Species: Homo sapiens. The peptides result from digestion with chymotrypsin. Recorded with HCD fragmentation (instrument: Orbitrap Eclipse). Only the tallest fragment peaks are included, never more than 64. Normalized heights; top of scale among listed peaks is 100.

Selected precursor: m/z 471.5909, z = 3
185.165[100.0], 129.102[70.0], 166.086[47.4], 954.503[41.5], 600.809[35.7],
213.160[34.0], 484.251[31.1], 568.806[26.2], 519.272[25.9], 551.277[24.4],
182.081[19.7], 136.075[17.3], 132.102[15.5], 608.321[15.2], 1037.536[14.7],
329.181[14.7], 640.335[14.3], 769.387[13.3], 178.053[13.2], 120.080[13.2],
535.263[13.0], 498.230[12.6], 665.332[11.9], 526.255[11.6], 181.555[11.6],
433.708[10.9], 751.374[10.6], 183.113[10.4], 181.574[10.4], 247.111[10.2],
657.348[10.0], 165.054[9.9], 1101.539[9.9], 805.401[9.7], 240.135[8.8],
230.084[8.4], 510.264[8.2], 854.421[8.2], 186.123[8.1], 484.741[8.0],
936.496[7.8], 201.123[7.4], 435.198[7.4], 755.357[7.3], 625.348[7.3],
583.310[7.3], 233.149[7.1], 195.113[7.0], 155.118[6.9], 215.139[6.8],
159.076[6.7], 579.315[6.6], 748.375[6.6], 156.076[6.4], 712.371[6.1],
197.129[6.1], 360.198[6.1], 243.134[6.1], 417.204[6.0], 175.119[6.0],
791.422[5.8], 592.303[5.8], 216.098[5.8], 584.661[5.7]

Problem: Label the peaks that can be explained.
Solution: a2 = 185.17; y10 = 954.50; y12++ = 600.81; b2 = 213.16; y5 = 484.25; y12-CH4SO++ = 568.81; y11-CH4SO++ = 519.27; y11++ = 551.28; y1 = 132.10; y11-CH4SO = 1037.54; y4-H2O = 329.18; y7 = 640.34; y8 = 769.39; y8-H2O = 751.37; internal-VM[Oxidation] = 247.11; y13++ = 657.35; y11 = 1101.54; internal-GK = 186.12; y10-H2O = 936.50; y13-CH4SO++ = 625.35; y6 = 583.31; y2 = 233.15; y2-H2O = 215.14; internal-GT = 159.08; internal-IVM[Oxidation] = 360.20; y12-NH3++ = 592.30; internal-GGT = 216.10

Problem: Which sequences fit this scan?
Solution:
  VIVM[Oxidation]GKEGVHGGTL: 0.99

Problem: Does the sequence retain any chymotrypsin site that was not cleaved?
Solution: Missed sites: 0.

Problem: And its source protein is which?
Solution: Isoform IIb of Profilin-2 (PFN2, P35080-2), residues 111 to 124.

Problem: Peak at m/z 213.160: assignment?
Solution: Peak m/z 213.160 -> b2: the first 2 residues (VI), charge 1+.